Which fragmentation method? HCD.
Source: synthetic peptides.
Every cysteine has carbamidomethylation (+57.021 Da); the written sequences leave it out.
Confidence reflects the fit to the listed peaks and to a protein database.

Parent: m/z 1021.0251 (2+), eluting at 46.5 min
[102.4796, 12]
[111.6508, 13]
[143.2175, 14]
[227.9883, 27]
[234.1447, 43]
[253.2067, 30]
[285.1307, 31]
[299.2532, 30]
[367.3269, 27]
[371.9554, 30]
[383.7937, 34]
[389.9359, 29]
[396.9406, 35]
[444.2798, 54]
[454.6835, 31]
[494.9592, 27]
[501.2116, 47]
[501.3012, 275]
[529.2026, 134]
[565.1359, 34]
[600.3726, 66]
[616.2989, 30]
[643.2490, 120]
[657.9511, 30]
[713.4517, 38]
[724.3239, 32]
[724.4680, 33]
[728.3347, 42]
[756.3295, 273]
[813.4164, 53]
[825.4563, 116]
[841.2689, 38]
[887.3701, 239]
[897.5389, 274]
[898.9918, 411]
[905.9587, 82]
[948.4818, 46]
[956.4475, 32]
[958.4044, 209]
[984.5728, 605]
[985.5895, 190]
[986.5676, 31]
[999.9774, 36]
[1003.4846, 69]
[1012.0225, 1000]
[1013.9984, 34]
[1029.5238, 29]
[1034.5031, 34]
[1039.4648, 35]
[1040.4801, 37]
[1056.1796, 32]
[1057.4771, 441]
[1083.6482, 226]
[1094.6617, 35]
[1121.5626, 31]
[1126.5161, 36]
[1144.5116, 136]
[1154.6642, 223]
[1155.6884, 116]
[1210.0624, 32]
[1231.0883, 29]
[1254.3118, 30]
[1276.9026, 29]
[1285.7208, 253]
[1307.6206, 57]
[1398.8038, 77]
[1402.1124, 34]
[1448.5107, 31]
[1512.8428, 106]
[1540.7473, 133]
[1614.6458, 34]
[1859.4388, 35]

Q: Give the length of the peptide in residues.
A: A total of 19 residues.

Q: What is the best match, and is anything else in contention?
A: EDFHNLMAVSPSLVGPISK
Match confidence: 0.98

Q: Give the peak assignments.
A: y2 (234.1447) | y4 (444.2798) | a4 (501.2116) | y5 (501.3012) | b4 (529.2026) | y6 (600.3726) | b5 (643.2490) | y7 (713.4517) | a6 (728.3347) | b6 (756.3295) | y16(2+) (825.4563) | b7 (887.3701) | y9 (897.5389) | y17(2+) (898.9918) | b8 (958.4044) | y10 (984.5728) | precursor-18(2+) (1012.0225) | b9-18 (1039.4648) | b9 (1057.4771) | y11 (1083.6482) | b10 (1144.5116) | y12 (1154.6642) | y13 (1285.7208) | y14 (1398.8038) | y15 (1512.8428) | b14 (1540.7473)